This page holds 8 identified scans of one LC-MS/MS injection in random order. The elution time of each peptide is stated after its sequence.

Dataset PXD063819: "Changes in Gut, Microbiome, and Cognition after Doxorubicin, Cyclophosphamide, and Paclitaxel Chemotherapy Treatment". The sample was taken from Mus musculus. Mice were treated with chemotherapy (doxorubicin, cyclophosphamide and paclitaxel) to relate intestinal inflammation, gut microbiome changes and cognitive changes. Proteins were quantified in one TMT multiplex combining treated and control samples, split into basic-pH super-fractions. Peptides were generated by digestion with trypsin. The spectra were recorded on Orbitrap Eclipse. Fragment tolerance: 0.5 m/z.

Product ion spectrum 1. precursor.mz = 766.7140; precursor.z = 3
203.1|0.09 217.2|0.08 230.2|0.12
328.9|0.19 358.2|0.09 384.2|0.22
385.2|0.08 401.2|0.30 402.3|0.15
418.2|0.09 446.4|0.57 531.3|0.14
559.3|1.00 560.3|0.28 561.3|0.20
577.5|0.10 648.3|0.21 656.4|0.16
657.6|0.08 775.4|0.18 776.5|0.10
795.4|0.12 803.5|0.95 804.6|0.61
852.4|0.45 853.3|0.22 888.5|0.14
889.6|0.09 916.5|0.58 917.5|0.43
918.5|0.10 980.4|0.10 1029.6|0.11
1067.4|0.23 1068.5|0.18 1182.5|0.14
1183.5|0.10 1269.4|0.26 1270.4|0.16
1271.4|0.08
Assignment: [+229.1629]-SEIPFLISDSQGFSC[+57.0215]PER
Estimated probability: 0.99
Competing matches: none
Assigned peaks: 328.9 [b4^2]; 384.2 [y3-NH3]; 385.2 [y3-NH3 iso1]; 401.2 [y3]; 418.2 [a2]; 446.4 [b2]; 531.3 [a3]; 559.3 [b3]; 560.3 [b3 iso1]; 561.3 [y4]; 648.3 [y5]; 656.4 [b4]; 775.4 [a5]; 795.4 [y6]; 803.5 [b5]; 804.6 [b5 iso1]; 852.4 [y7]; 853.3 [y7 iso1]; 888.5 [a6]; 916.5 [b6]; 917.5 [b6 iso1]; 980.4 [y8]; 1029.6 [b7]; 1067.4 [y9]; 1068.5 [y9 iso1]; 1182.5 [y10]; 1183.5 [y10 iso1]; 1269.4 [y11]; 1270.4 [y11 iso1]
Recorded at 52.9 min

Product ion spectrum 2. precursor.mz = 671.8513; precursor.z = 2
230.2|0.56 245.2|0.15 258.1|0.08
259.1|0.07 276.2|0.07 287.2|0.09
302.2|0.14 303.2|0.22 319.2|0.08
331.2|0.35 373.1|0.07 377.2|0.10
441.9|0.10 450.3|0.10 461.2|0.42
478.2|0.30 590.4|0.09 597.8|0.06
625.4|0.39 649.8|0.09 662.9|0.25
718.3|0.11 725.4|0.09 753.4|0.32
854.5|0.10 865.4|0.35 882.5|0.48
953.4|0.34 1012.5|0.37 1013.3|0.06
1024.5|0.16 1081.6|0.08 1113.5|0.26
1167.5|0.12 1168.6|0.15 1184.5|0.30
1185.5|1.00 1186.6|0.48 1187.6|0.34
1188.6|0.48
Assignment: [+229.1629]-TFFQEAAGSR
Estimated probability: 0.99
Competing matches: none
Assigned peaks: 245.2 [y2-NH3]; 302.2 [y3-NH3]; 303.2 [a1]; 319.2 [y3]; 331.2 [b1]; 373.1 [y4-NH3]; 450.3 [a2]; 461.2 [y5]; 478.2 [b2]; 590.4 [y6]; 625.4 [b3]; 662.9 [parent-H2O^2]; 718.3 [y7]; 725.4 [a4]; 753.4 [b4]; 854.5 [a5]; 865.4 [y8]; 882.5 [b5]; 953.4 [b6]; 1012.5 [y9]; 1013.3 [y9 iso1]; 1024.5 [b7]; 1081.6 [b8]; 1168.6 [b9]
Recorded at 31.0 min

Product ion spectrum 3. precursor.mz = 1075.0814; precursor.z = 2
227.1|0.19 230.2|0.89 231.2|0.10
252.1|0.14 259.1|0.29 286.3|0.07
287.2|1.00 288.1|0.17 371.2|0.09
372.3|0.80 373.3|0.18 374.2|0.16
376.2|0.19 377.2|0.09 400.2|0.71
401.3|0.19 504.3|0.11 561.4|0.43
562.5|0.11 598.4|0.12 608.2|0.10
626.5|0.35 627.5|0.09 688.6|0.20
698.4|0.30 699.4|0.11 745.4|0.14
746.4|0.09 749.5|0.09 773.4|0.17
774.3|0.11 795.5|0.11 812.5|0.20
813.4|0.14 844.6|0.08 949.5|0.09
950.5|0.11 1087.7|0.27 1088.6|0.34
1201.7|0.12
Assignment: [+229.1629]-GLPEFAQDLHNHGQK[+229.1629]
Estimated probability: 0.99
Competing matches: none
Assigned peaks: 259.1 [a1]; 287.2 [b1]; 372.3 [a2]; 376.2 [y1]; 400.2 [b2]; 401.3 [b2 iso1]; 504.3 [y2]; 561.4 [y3]; 562.5 [y3 iso1]; 598.4 [a4]; 608.2 [b4-H2O]; 626.5 [b4]; 627.5 [b4 iso1]; 698.4 [y4]; 699.4 [y4 iso1]; 745.4 [a5]; 773.4 [b5]; 795.5 [y5-NH3]; 812.5 [y5]; 844.6 [b6]; 949.5 [y6]; 1087.7 [b8]
Recorded at 30.0 min

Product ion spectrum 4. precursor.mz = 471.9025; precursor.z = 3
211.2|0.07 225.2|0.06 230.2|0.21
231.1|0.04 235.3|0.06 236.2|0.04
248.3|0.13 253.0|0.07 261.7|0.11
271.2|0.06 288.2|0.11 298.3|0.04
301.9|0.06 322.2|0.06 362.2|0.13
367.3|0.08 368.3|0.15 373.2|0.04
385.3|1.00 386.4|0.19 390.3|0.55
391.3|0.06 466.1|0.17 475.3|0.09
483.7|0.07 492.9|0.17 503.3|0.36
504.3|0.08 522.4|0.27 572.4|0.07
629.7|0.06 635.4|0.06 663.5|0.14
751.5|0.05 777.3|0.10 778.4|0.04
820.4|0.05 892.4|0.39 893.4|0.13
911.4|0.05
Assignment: [+229.1629]-C[+57.0215]LC[+57.0215]NDHPIR
Estimated probability: 0.99
Competing matches: none
Assigned peaks: 261.7 [y4^2]; 271.2 [y2-NH3]; 288.2 [y2]; 362.2 [a1]; 367.3 [y3-H2O or y6-H2O^2]; 385.3 [y3]; 386.4 [y3 iso1]; 390.3 [b1]; 391.3 [b1 iso1]; 466.1 [parent-H2O^3]; 475.3 [a2]; 503.3 [b2]; 504.3 [b2 iso1]; 522.4 [y4]; 635.4 [a3]; 663.5 [b3]; 751.5 [y6]; 777.3 [b4]; 778.4 [b4 iso1]; 892.4 [b5]; 893.4 [b5 iso1]; 911.4 [y7]
Recorded at 13.8 min

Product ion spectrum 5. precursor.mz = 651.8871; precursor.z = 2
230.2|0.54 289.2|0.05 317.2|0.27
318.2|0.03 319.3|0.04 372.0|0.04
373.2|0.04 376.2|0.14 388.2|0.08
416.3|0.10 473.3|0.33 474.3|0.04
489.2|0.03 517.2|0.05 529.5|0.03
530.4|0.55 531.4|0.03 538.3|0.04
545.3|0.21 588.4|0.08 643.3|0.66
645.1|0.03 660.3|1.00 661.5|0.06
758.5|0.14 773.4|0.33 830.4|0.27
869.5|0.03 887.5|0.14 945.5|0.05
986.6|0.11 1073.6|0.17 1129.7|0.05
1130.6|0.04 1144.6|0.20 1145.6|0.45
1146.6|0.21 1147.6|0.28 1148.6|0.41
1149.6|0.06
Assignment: [+229.1629]-SVEDIGPK[+229.1629]
Estimated probability: 0.99
Competing matches: none
Assigned peaks: 289.2 [a1]; 317.2 [b1]; 376.2 [y1]; 388.2 [a2]; 416.3 [b2]; 473.3 [y2]; 474.3 [y2 iso1]; 517.2 [a3]; 530.4 [y3]; 531.4 [y3 iso1]; 545.3 [b3]; 660.3 [b4]; 661.5 [b4 iso1]; 758.5 [y5]; 773.4 [b5]; 830.4 [b6]; 869.5 [y6-H2O]; 887.5 [y6]; 986.6 [y7]
Recorded at 25.4 min

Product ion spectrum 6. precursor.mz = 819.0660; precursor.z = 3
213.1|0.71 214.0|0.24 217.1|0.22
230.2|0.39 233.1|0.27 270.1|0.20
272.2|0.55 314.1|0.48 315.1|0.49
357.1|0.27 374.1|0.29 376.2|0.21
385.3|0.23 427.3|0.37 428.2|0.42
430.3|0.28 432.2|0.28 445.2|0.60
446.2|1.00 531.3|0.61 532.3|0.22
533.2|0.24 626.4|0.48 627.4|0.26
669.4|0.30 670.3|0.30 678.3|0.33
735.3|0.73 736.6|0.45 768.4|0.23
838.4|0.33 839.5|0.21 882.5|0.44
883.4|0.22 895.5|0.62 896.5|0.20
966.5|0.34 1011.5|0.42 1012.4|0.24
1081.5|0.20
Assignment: [+229.1629]-MAVFGFEM[+15.9949]SEDAGPDGALLPR
Estimated probability: 0.99
Competing matches: none
Assigned peaks: 272.2 [y2]; 385.3 [y3]; 432.2 [b2]; 531.3 [b3]; 532.3 [b3 iso1]; 626.4 [y6]; 627.4 [y6 iso1]; 678.3 [b4]; 735.3 [b5]; 838.4 [y8]; 839.5 [y8 iso1]; 882.5 [b6]; 883.4 [b6 iso1]; 895.5 [y9]; 896.5 [y9 iso1]; 966.5 [y10]; 1011.5 [b7]; 1081.5 [y11]
Recorded at 56.7 min

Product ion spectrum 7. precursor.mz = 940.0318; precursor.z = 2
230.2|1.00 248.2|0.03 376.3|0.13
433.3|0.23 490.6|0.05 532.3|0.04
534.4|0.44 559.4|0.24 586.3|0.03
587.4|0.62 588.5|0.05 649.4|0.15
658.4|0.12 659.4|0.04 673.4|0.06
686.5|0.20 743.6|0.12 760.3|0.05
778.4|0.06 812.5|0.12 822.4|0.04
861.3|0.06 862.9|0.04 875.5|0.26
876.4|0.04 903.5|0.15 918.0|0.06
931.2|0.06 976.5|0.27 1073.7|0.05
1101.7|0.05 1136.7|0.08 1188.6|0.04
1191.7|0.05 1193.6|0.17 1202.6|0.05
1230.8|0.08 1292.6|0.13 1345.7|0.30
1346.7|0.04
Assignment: [+229.1629]-K[+229.1629]VGC[+57.0215]PTEDTGK[+229.1629]
Estimated probability: 0.99
Competing matches: none
Assigned peaks: 376.3 [y1]; 433.3 [y2]; 534.4 [y3]; 559.4 [a1]; 587.4 [b1]; 588.5 [b1 iso1]; 649.4 [y4]; 658.4 [a2]; 673.4 [b8^2]; 686.5 [b2]; 743.6 [b3]; 760.3 [y5-H2O]; 778.4 [y5]; 861.3 [y6-H2O]; 875.5 [a4]; 903.5 [b4]; 931.2 [parent-H2O^2]; 976.5 [y7]; 1073.7 [a6]; 1101.7 [b6]; 1136.7 [y8]; 1193.6 [y9]; 1202.6 [a7]; 1230.8 [b7]; 1292.6 [y10]; 1345.7 [b8]; 1346.7 [b8 iso1]
Recorded at 17.4 min

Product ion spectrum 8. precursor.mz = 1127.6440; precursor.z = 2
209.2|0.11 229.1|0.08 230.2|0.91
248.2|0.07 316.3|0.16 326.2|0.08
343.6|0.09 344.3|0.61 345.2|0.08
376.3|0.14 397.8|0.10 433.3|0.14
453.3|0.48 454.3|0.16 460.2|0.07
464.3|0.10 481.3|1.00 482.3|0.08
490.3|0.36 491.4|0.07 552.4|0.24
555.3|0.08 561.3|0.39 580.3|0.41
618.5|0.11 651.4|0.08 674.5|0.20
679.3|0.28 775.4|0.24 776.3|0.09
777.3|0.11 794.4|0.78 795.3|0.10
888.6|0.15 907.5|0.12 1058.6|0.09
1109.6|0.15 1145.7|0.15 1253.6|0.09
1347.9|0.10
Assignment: [+229.1629]-NHVVDISDSGLITIAGGK[+229.1629]
Estimated probability: 0.99
Competing matches: none
Assigned peaks: 316.3 [a1]; 344.3 [b1]; 376.3 [y1]; 433.3 [y2]; 453.3 [a2]; 464.3 [b2-NH3]; 481.3 [b2]; 482.3 [b2 iso1]; 490.3 [y3]; 491.4 [y3 iso1]; 552.4 [a3]; 561.3 [y4]; 580.3 [b3]; 651.4 [a4]; 674.5 [y5]; 679.3 [b4]; 775.4 [y6]; 776.3 [y6 iso1]; 777.3 [b5-NH3]; 794.4 [b5]; 795.3 [b5 iso1]; 888.6 [y7]; 907.5 [b6]; 1058.6 [y9]; 1109.6 [b8]; 1145.7 [y10]; 1253.6 [b10]; 1347.9 [y12]
Recorded at 44.0 min